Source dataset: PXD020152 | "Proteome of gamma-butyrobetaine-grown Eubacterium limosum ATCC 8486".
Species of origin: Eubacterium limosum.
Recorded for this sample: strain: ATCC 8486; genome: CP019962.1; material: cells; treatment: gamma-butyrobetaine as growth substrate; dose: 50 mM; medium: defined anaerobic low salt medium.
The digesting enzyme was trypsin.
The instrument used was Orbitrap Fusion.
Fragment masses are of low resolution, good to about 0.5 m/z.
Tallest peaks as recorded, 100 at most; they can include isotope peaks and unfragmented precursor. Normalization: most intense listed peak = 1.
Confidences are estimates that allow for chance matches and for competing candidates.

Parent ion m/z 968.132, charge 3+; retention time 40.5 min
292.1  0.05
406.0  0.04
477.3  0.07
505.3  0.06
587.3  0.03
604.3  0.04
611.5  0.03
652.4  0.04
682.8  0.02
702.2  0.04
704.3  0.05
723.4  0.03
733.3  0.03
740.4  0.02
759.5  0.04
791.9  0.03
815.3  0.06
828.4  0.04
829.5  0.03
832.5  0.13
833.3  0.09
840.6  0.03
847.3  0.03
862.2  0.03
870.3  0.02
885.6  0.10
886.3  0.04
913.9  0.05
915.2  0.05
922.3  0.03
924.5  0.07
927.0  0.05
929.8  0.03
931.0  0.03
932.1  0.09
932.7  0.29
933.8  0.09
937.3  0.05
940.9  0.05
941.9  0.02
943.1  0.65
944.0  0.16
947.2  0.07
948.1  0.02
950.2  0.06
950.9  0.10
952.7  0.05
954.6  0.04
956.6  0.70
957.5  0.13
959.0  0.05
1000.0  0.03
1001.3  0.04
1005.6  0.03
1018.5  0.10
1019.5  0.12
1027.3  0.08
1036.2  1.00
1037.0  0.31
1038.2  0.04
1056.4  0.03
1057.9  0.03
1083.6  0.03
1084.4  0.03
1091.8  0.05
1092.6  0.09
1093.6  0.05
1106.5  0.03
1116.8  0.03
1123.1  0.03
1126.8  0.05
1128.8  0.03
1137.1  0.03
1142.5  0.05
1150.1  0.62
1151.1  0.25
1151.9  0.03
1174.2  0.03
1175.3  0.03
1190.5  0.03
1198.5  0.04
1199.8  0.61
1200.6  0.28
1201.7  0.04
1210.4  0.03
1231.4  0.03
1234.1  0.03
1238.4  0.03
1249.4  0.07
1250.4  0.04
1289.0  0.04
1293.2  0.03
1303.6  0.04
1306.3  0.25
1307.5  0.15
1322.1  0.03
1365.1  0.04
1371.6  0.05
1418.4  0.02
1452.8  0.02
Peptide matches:
- YQNVVDIWN[Deamidated]NATDEVTDALLSHLDR - 0.65
- YQNVVDIWNN[Deamidated]ATDEVTDALLSHLDR - 0.30
The site of the modification is ambiguous.
Peaks accounted for under the best match: 292.1 = b2 | 406.0 = b3 | 505.3 = b4 | 604.3 = b5 | 740.4 = y6 | 828.4 = y15^2 | 832.5 = b14^2 or b7 | 885.6 = y16^2 | 924.5 = y8 | 932.7 = b16^2 | 943.1 = y17^2 | 1018.5 = b8 | 1036.2 = y18^2 | 1092.6 = y19^2 | 1150.1 = y20^2 | 1199.8 = y21^2 | 1306.3 = y23^2